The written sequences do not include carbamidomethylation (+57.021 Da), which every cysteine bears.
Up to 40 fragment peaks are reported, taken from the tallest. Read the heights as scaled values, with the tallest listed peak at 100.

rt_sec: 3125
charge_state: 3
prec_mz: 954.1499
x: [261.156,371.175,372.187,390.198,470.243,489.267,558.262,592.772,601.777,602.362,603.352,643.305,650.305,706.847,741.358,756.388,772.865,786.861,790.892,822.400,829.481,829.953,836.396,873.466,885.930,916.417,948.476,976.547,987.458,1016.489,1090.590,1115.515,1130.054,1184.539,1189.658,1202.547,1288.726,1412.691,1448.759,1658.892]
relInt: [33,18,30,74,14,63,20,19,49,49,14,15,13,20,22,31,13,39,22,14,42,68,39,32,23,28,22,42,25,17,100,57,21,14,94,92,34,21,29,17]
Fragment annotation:
mz,ion
261.156,y2
390.198,y3
489.267,y4
829.481,y7
976.547,y8
1090.590,y9
1189.658,y10
1288.726,y11
1448.759,y12
1658.892,y14
829.953,y14^2
873.466,y15^2
643.305,b5
756.388,b6
916.417,b7
987.458,b8
1115.515,b9
558.262,b9^2
1202.547,b10
601.777,b10^2
650.305,b11^2
1412.691,b12
706.847,b12^2
786.861,b13^2
836.396,b14^2
885.930,b15^2
1016.489,b17^2
1130.054,b19^2
372.187,y3-18
1184.539,b10-18
592.772,b10-18^2
948.476,precursor-17^3
371.175,PLC internal
470.243,PLCV internal
ID: IDREELCAQSPLCVVNFNILVENK, probability 99%
PTMs: only the fixed ones
Formula: C123H202N34O40S2
Theoretical neutral mass: 2859.4259 Da
Intensity explained: 90%
Bonds covered: 17 of 23

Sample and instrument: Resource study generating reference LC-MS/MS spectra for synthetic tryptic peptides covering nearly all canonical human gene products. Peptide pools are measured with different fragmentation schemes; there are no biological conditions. Sample details: run type: standard. Ion dissociation was performed by HCD. The sample consists of synthetic peptides.